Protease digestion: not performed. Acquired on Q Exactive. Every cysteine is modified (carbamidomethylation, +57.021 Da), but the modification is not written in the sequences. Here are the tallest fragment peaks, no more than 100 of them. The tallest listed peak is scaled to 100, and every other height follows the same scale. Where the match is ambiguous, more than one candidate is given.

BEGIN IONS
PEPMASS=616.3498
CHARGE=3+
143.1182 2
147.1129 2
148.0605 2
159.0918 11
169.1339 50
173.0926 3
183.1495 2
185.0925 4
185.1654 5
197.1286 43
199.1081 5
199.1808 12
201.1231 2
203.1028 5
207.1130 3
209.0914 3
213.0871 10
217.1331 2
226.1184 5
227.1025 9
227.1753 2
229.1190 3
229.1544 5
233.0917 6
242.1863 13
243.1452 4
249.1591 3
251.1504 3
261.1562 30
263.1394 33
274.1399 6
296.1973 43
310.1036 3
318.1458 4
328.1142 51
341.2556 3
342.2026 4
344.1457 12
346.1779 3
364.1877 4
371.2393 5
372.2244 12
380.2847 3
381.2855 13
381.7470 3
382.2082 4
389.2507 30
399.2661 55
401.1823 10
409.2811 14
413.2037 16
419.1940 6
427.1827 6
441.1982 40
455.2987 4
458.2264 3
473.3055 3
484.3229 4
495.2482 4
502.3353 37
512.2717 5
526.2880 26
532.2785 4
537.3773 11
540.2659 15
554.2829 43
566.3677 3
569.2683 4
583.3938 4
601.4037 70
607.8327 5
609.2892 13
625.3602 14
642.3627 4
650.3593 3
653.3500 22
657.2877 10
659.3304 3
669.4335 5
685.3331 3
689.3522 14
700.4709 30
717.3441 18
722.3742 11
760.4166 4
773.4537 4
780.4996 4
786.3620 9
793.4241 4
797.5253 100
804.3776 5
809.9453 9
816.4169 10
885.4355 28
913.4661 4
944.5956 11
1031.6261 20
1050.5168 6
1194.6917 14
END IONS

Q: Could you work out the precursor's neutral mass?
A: Result 1846.028 Da; calc: (m/z − 1.00728) × 3.

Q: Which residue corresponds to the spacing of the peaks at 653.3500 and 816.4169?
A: The two peaks differ by 163.0669; this matches tyrosine (Y), residue mass 163.0633.

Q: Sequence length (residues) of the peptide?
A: A total of 16 residues.

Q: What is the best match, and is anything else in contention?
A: VPDDLLYSFPVVIKNK
How sure: almost certain, 99%

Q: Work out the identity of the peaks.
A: 797.5253 is y7 | 601.4037 is y5 | 399.2661 is y7^2+ | 328.1142 is int(PDD) | 169.1339 is a2 | 554.2829 is int(PDDLL) | 197.1286 is b2 | 296.1973 is int(PVV) | 441.1982 is int(PDDL) | 502.3353 is y4 | 261.1562 is y2 | 700.4709 is y6 | 389.2507 is y3 | 885.4355 is b8-H2O | 653.3500 is b6 | 1031.6261 is y9 | 717.3441 is int(PDDLLY) | 540.2659 is b5 | 625.3602 is a6 | 1194.6917 is y10 | 409.2811 is int(PVVI) | 242.1863 is int(IK) | 199.1808 is int(LL-CO) | 344.1457 is int(DDL) | 372.2244 is y3-NH3 | 944.5956 is y8 | 537.3773 is int(PVVIK) | 816.4169 is b7 | 213.0871 is int(PD) | 1050.5168 is b9 | 427.1827 is b4 | 512.2717 is a5 | 371.2393 is y3-H2O | 780.4996 is y7-NH3 | 342.2026 is int(DLL) | 455.2987 is int(VIKN) | 243.1452 is y2-H2O | 185.0925 is int(PD-CO) | 484.3229 is y4-H2O | 364.1877 is int(LYS) | 229.1190 is int(DL) | 341.2556 is int(VIK) | 346.1779 is int(LYS-H2O) | 227.1753 is int(LL) | 147.1129 is y1 | 201.1231 is int(DL-CO)

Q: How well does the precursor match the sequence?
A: The deviation from the calculated m/z of 616.3486 is +1.9 ppm.

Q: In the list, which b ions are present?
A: b2, b4, b5, b6, b7 and b9.

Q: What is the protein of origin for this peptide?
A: Malate dehydrogenase, cytoplasmic (Mdh1, P14152, Mus musculus), residues 280 to 295.

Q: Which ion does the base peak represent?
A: m/z 797.5253 is identified as y7, representing the last 7 residues (PVVIKNK), charge 1+.